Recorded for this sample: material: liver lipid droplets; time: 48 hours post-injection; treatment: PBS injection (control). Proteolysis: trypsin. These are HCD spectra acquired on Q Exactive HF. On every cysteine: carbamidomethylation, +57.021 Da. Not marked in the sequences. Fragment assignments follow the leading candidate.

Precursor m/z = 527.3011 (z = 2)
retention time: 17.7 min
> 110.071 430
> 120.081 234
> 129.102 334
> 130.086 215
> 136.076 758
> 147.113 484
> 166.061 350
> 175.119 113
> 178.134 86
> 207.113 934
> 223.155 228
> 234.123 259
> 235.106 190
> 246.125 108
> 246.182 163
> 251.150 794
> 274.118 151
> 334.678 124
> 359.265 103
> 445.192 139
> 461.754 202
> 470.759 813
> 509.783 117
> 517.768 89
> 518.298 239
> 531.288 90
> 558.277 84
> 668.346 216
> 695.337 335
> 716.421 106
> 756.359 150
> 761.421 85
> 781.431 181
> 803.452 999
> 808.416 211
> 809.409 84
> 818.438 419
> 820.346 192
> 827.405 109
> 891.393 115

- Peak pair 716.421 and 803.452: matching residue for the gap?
  Subtraction gives 87.031, which matches the residue mass of serine (S) (87.032).

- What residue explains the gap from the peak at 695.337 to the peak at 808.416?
  Here the gap is 113.079, a match for leucine or isoleucine (L/I) with its residue mass of 113.084.

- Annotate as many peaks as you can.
  147.113 = y1, 246.182 = y2, 359.265 = y3, 716.421 = y6, 803.452 = y7, 470.759 = y8++, 251.150 = b2, 695.337 = b6, 808.416 = b7, 129.102 = y1-H2O, 130.086 = y1-NH3, 461.754 = y8-H2O++, 223.155 = a2, 518.298 = parent-H2O++, 445.192 = int(SEID), 110.071 = H immonium

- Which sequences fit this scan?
  LHSEIDIVK
Confidence: 0.99

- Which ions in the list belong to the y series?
  y1, y2, y3, y6, y7 and y8.

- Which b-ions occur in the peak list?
  b2, b6 and b7.

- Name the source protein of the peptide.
  Putative intermediate filament protein ON3-like (SMAX5B_014073, A0A2U9BGS9), residues 356 to 364; the same sequence is also encoded elsewhere (other genes: 1).

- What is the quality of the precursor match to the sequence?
  The m/z calculates to 527.3006, so the error is +1.0 ppm.